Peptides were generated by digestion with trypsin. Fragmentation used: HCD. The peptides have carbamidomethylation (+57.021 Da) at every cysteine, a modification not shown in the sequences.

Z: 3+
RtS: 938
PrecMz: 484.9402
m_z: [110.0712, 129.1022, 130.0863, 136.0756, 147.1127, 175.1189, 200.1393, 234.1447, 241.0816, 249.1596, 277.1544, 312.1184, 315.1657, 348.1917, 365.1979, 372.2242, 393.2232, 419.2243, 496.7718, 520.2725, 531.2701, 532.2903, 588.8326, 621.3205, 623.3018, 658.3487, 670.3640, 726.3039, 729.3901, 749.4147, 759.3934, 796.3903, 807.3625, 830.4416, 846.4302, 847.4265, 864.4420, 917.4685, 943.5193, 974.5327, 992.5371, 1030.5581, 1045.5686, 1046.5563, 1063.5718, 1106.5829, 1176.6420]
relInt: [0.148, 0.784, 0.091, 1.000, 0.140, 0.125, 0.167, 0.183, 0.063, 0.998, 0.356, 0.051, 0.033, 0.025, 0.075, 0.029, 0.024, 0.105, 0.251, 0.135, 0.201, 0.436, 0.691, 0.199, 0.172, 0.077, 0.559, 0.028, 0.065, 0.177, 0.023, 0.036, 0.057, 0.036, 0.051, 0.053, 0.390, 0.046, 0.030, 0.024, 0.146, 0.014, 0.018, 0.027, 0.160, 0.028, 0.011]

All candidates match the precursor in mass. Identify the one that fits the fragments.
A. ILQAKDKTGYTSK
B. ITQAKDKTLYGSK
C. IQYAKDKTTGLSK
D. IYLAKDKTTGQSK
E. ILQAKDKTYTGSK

The peptide is IYLAKDKTTGQSK (D). b and y ions matched in the spectrum: 3 for A, 4 for B, 4 for C, 14 for D and 3 for E.

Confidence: 99%
Marked peaks: 129.1022 = y1-H2O, 130.0863 = y1-NH3, 136.0756 = immonium Y, 147.1127 = y1, 200.1393 = int. AK, 234.1447 = y2, 249.1596 = a2, 277.1544 = b2, 315.1657 = int. AKD, 348.1917 = int. YLA, 372.2242 = b3-H2O, 419.2243 = y4, 496.7718 = y9 2+, 520.2725 = y5, 532.2903 = y10 2+, 588.8326 = y11 2+, 621.3205 = y6, 670.3640 = y12 2+, 749.4147 = y7, 846.4302 = y8-H2O, 847.4265 = y8-H2O M+1, 864.4420 = y8, 974.5327 = y9-H2O, 992.5371 = y9, 1045.5686 = y10-H2O, 1046.5563 = y10-NH3, 1063.5718 = y10